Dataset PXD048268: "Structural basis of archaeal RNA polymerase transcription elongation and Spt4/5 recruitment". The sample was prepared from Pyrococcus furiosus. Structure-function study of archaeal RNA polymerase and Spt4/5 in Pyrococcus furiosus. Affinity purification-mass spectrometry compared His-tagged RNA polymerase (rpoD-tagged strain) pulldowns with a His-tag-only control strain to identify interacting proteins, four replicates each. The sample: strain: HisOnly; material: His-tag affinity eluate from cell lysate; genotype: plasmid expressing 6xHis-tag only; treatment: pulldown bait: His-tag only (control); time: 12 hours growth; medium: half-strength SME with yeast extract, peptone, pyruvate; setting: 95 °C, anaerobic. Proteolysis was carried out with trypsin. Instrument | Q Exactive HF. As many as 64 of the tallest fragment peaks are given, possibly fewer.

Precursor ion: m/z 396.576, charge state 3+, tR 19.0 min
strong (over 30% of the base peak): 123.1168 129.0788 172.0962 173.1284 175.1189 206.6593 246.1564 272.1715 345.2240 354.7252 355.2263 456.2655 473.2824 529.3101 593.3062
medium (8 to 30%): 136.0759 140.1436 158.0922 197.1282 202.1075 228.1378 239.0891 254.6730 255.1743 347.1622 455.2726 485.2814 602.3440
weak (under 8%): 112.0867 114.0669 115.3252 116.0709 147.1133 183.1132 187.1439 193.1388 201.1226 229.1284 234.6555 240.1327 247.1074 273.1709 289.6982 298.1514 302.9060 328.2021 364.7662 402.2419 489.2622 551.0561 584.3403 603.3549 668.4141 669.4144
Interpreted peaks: {"112.0867": "immonium R-NH3", "158.0922": "y1-NH3", "175.1189": "y1", "229.1284": "y2-NH3", "246.1564": "y2", "345.2240": "y3", "455.2726": "y4-H2O", "473.2824": "y4", "584.3403": "b6-H2O", "602.3440": "b6"}
Call: IKGTTTIQVAR - 0.99
Molecular formula: C51H94N16O16
Cleavages seen: 5 of 10
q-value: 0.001
Taxon: Pyrococcus furiosus
Measured neutral mass: 1186.706 Da